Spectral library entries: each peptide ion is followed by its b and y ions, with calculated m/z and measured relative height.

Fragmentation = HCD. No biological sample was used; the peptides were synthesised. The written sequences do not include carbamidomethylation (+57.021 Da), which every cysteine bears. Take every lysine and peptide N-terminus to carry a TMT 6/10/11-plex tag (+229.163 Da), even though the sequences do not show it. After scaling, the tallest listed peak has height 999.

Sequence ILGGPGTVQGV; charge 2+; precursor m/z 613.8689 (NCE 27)
118.09 90 y1
175.11 110 y2
303.17 519 y3
343.25 90 b1
402.23 60 y4
456.34 130 b2
513.36 80 b3
570.38 330 b4
657.36 70 y7
724.46 160 b6
825.50 719 b7
924.57 999 b8
1052.63 90 b9

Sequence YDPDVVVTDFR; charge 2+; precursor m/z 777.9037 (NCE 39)
175.12 130 y1
322.19 999 y2
393.23 110 b1
437.21 20 y3
508.26 519 b2
538.26 10 y4
637.33 10 y5
720.34 200 b4
736.40 20 y6
819.41 120 b5
835.47 120 y7
918.48 80 b6
1017.55 20 b7
1047.55 260 y9
1162.57 20 y10
1233.62 60 b9

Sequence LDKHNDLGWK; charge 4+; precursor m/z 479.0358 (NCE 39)
318.20 120 b4³⁺
343.25 20 b1
356.22 250 b5³⁺
376.28 519 y1
394.56 999 b6³⁺
408.27 490 b3²⁺
432.26 20 b7³⁺
451.26 40 b8³⁺
458.28 220 b2
476.80 350 b4²⁺
533.82 50 b5²⁺
562.36 180 y2
591.34 350 b6²⁺
619.38 400 y3
647.88 20 b7²⁺
676.39 60 b8²⁺
732.46 60 y4
847.49 10 y5

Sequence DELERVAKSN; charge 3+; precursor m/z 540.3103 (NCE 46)
133.06 30 y1
345.20 450 b1
436.74 160 b5²⁺
452.28 100 y6²⁺
474.24 999 b2
521.79 50 b7²⁺
573.35 80 y8²⁺
577.35 210 y3
587.32 659 b3
637.87 130 y9²⁺
648.39 370 y4
716.37 460 b4
747.46 220 y5
971.54 40 b6
1042.57 120 b7

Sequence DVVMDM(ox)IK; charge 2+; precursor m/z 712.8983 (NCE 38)
345.20 999 b1
376.28 519 y1
444.27 629 b2
489.36 150 y2
543.33 460 b3
636.40 40 y3
674.37 160 b4
751.42 10 y4
789.40 470 b5
882.46 10 y5
936.44 20 b6

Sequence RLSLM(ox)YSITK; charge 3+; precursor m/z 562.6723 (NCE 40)
193.64 70 b1²⁺
250.18 10 b2²⁺
293.70 100 b3²⁺
350.24 100 b4²⁺
376.28 430 y1
386.27 40 b1
423.76 150 b5²⁺
477.32 999 y2
505.29 40 b6²⁺
548.80 70 b7²⁺
586.39 40 b3
590.41 330 y3
605.35 20 b8²⁺
677.44 400 y4
699.47 100 b4
840.50 140 y5
846.51 30 b5
1096.60 10 b7

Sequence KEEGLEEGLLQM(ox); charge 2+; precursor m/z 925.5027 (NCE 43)
166.05 300 y1
294.11 120 y2
407.20 20 y3
572.83 719 b6²⁺
587.43 260 b1
637.36 559 b7²⁺
665.87 999 b8²⁺
716.47 140 b2
722.41 90 b9²⁺
845.51 130 b3
902.53 160 b4
1015.62 110 b5
1144.66 130 b6
1273.70 100 b7
1330.73 140 b8
1443.81 20 b9

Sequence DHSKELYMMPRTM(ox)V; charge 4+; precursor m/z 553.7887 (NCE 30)
118.09 50 y1
241.63 80 b2²⁺
285.15 60 b3²⁺
309.52 130 b4³⁺
310.17 90 y5²⁺
345.20 90 b1
352.53 999 b5³⁺
375.69 20 y6²⁺
390.23 879 b6³⁺
444.58 659 b7³⁺
463.78 90 b4²⁺
482.26 70 b2
488.26 130 b8³⁺
522.27 20 y4
528.30 519 b5²⁺
531.94 10 b9³⁺
584.84 659 b6²⁺
616.33 10 b11³⁺
619.32 799 y5
650.01 20 b12³⁺
666.37 709 b7²⁺
699.02 50 b13³⁺
731.89 380 b8²⁺
750.36 230 y6
797.41 30 b9²⁺
881.40 160 y7
1044.47 70 y8

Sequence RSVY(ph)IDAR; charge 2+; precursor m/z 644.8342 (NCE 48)
175.12 330 y1
246.16 999 y2
361.18 20 y3
386.27 70 b1
408.20 50 b4²⁺
473.30 20 b2
522.26 40 b6²⁺
572.37 20 b3
815.40 20 b4
903.40 20 y7
1043.51 10 b6

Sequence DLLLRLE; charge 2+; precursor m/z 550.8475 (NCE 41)
148.06 100 y1
261.14 110 y2
345.20 350 b1
417.25 80 y3
420.78 290 b5²⁺
458.28 619 b2
477.32 20 b6²⁺
530.33 80 y4
571.37 999 b3
643.41 80 y5
684.45 310 b4
756.50 599 y6